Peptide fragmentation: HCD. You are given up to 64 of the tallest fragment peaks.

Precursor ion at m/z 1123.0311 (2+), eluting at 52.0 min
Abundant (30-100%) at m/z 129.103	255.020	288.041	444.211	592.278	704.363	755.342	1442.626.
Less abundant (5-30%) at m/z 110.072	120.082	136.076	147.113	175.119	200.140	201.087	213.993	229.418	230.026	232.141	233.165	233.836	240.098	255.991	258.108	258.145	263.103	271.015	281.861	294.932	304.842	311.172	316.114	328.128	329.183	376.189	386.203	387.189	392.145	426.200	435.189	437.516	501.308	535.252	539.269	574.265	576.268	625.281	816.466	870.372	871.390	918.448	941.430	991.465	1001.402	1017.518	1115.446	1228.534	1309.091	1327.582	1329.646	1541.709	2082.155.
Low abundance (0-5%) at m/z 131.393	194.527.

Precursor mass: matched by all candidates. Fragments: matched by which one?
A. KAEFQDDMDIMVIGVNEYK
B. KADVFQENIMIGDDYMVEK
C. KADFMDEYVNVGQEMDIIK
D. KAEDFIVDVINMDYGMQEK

D, namely KAEDFIVDVINMDYGMQEK. Compare the matched b and y ions: 3 for A, 3 for B, 2 for C and 17 for D.

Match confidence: 0.99
Peak identities: [(120.082, "imm F"), (129.103, "y1-18"), (136.076, "imm Y"), (147.113, "y1"), (200.140, "b2"), (201.087, "internal AE"), (240.098, "internal QE-18"), (258.108, "internal QE"), (258.145, "y2-18"), (263.103, "internal DF"), (311.172, "b3-18"), (316.114, "internal AED"), (329.183, "b3"), (376.189, "internal DFI"), (386.203, "y3-18"), (387.189, "y3-17"), (392.145, "internal EDF"), (426.200, "b4-18"), (444.211, "b4"), (535.252, "y4"), (574.265, "y5-18"), (592.278, "y5"), (704.363, "b6"), (755.342, "y6"), (870.372, "y7"), (918.448, "b8"), (1001.402, "y8"), (1017.518, "b9"), (1115.446, "y9"), (1228.534, "y10"), (1327.582, "y11"), (1442.626, "y12"), (1541.709, "y13")]